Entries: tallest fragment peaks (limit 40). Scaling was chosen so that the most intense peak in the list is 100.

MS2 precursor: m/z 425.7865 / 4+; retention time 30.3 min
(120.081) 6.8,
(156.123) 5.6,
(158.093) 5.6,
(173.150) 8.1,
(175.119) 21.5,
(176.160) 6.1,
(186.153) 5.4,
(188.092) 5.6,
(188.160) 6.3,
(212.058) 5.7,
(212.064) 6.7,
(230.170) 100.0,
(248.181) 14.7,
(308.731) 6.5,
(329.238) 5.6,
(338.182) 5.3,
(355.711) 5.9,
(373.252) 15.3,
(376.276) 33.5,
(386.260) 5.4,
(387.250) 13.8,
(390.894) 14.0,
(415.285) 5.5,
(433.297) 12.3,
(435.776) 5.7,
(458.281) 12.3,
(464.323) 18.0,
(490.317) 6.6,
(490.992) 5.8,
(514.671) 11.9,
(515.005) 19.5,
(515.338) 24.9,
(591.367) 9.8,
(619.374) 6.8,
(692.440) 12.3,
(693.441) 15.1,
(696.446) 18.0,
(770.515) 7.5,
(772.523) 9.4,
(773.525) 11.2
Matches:
#1 [TMT6plex]-GK[TMT6plex]EPPK[TMT6plex]K[TMT6plex] (confidence 90%)
Modified residues: a TMT 6/10/11-plex tag on the N-terminus, a TMT 6/10/11-plex tag on K2, a TMT 6/10/11-plex tag on K6 and a TMT 6/10/11-plex tag on K7
Formula: C67[13C]16H142N14[15N]4O18
Intensity explained: 33%
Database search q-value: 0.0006
Source protein: Heterogeneous nuclear ribonucleoprotein D-like (Hnrnpdl, Q9Z130)
Location: 109-115
Measured neutral mass: 1699.117 Da
Stretches of unproven order: G1-E3, P5-K6
Ions assigned:
mz,ion
230.17,tag ion
376.28,y1
464.32,y4^2
387.25,b3^2
435.78,b4^2

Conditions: Material from Mus musculus was analysed. Recorded for this sample: material: liver. The enzyme used for digestion was trypsin. Mass spectrometer used: Q Exactive HF.